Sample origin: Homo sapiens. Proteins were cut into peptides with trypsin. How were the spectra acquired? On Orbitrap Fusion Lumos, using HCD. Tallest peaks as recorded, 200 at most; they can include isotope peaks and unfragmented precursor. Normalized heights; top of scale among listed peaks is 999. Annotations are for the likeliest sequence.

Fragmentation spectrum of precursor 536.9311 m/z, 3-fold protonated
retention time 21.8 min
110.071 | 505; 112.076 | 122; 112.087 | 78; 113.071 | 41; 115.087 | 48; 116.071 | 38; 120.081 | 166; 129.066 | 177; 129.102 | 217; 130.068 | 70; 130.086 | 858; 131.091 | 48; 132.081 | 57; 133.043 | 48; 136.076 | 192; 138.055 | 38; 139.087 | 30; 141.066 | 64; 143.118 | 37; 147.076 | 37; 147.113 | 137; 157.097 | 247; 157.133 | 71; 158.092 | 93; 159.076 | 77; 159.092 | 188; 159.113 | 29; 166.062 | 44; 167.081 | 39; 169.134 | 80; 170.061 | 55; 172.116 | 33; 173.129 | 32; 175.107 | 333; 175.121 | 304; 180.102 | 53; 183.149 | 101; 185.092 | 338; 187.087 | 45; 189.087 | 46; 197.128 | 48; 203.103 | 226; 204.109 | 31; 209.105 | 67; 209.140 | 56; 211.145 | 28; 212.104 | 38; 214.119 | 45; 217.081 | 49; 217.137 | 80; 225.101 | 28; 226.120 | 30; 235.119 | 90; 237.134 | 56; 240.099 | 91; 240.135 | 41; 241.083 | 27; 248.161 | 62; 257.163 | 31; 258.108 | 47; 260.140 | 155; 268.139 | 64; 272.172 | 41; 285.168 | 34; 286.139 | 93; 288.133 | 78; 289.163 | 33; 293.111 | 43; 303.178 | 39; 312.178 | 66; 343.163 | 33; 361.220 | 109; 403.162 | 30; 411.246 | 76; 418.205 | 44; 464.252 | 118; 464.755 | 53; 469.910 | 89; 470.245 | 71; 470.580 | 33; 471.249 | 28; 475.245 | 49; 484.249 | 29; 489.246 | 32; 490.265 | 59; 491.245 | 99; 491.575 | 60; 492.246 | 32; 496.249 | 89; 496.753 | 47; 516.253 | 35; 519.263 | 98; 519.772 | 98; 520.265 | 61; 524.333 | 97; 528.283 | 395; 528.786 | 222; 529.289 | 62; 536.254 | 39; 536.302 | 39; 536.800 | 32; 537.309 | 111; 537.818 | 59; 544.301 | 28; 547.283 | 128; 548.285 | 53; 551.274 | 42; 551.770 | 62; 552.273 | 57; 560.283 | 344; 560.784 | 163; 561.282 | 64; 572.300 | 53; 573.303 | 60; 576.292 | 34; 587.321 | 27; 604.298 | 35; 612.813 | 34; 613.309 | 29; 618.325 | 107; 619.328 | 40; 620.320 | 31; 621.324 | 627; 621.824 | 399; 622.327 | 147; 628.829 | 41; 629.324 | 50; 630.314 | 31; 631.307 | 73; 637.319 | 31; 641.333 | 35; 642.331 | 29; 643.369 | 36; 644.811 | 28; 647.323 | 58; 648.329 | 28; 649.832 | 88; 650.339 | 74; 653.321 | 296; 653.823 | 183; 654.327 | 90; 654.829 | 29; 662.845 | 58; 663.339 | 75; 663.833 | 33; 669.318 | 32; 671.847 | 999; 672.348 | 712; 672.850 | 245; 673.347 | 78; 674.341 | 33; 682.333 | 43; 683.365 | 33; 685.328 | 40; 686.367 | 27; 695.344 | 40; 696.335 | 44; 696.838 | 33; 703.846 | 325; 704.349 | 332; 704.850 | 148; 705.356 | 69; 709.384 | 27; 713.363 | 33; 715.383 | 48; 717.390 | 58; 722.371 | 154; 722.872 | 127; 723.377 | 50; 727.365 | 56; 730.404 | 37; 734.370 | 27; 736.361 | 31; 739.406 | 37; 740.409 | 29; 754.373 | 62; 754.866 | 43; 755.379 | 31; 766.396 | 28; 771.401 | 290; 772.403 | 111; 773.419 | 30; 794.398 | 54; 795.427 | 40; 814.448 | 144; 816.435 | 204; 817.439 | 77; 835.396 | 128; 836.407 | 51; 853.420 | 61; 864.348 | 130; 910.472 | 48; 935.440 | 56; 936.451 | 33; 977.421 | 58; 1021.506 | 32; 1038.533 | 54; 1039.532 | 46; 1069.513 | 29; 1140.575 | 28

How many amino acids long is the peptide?
Length: 13 residues.

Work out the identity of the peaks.
175.12 [y1] | 361.22 [y3] | 490.27 [y4] | 835.40 [y7] | 418.21 [y7++] | 496.25 [y8++] | 560.28 [y9++] | 653.32 [y10++] | 703.85 [y11++] | 754.37 [y12++] | 203.10 [b2] | 158.09 [y1-NH3] | 257.16 [y2-NH3] | 573.30 [y5-CH4SO] | 771.40 [y7-CH4SO] | 464.25 [y8-CH4SO++] | 528.28 [y9-CH4SO++] | 551.27 [y9-H2O++] | 551.77 [y9-NH3++] | 621.32 [y10-CH4SO++] | 644.81 [y10-NH3++] | 671.85 [y11-CH4SO++] | 695.34 [y11-NH3++] | 722.37 [y12-CH4SO++] | 185.09 [b2-H2O] | 286.14 [b3-H2O] | 853.42 [b7-H2O] | 175.11 [a2] | 471.25 [internal WQR] | 112.09 [R-NH3 immonium] | 159.09 [W immonium] | 204.11 [b2 13C] | 464.76 [y8-CH4SO++ 13C] | 496.75 [y8++ 13C] | 528.79 [y9-CH4SO++ 13C] | 529.29 [y9-CH4SO++ 13C2] | 552.27 [y9-NH3++ 13C] | 560.78 [y9++ 13C] | 561.28 [y9++ 13C2] | 621.82 [y10-CH4SO++ 13C] | 622.33 [y10-CH4SO++ 13C2] | 653.82 [y10++ 13C] | 654.33 [y10++ 13C2] | 654.83 [y10++ 13C3] | 672.35 [y11-CH4SO++ 13C] | 672.85 [y11-CH4SO++ 13C2] | 673.35 [y11-CH4SO++ 13C3] | 704.35 [y11++ 13C] | 704.85 [y11++ 13C2] | 705.36 [y11++ 13C3] | 722.87 [y12-CH4SO++ 13C] | 723.38 [y12-CH4SO++ 13C2] | 772.40 [y7-CH4SO 13C]

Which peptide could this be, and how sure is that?
1. TTTWQRPTM(ox)ESVR	confident

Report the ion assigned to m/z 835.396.
m/z 835.396 is assigned as y7, that is, the last 7 residues (PTMESVR), charge 1+.

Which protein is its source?
NEDD4-like E3 ubiquitin-protein ligase WWP1 (WWP1, Q9H0M0), residues 406 to 418.

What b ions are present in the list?
b2.

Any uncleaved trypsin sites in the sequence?
No missed cleavages.